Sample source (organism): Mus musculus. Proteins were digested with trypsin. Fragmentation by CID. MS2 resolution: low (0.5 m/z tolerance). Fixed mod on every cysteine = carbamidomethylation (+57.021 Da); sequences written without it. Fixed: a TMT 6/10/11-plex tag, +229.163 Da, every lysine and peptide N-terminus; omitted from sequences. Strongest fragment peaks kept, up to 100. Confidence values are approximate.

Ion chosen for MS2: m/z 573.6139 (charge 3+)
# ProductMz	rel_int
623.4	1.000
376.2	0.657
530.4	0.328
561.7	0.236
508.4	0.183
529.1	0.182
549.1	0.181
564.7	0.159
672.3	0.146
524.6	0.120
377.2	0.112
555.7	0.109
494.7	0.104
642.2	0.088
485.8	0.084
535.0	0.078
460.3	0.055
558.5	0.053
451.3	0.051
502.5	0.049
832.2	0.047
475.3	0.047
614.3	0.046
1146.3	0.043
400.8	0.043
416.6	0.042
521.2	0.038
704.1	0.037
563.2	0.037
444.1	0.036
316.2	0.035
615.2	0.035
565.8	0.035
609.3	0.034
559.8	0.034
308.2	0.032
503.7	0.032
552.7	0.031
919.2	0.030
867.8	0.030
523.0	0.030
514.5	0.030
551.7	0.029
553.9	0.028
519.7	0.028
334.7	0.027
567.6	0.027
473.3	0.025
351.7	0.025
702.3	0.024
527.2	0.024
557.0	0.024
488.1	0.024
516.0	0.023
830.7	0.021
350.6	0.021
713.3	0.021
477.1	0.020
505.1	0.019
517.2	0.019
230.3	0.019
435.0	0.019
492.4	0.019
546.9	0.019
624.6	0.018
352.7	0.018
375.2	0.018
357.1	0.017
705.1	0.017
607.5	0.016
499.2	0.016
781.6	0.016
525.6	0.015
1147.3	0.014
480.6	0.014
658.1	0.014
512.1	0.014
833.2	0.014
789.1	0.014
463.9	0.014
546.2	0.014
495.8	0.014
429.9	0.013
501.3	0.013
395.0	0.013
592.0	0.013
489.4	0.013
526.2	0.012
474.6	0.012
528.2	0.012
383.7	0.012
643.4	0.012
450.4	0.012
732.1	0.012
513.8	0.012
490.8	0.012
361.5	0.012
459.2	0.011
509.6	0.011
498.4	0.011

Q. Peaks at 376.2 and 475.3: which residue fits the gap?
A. The difference is 99.1, which corresponds to valine (V), residue mass 99.1.

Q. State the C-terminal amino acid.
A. Lysine, symbol K.

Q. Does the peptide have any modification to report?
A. Yes - phosphorylation on S9.

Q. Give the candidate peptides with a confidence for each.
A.
1. SEEEQSSAS(+79.97)VK	95%

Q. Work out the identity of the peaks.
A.
- y4-H3PO4^2+, 308.2
- y5-H3PO4^2+, 351.7
- y1, 376.2
- y1 13C, 377.2
- y5^2+, 400.8
- b5^2+, 416.6
- y6^2+, 444.1
- b6^2+, 460.3
- y2, 475.3
- b7-H2O^2+, 494.7
- b7^2+, 503.7
- y7^2+, 508.4
- b8-H2O^2+, 530.4
- y3, 642.2
- y3 13C, 643.4
- b10^2+, 672.3
- b4, 704.1
- b4 13C, 705.1
- y4, 713.3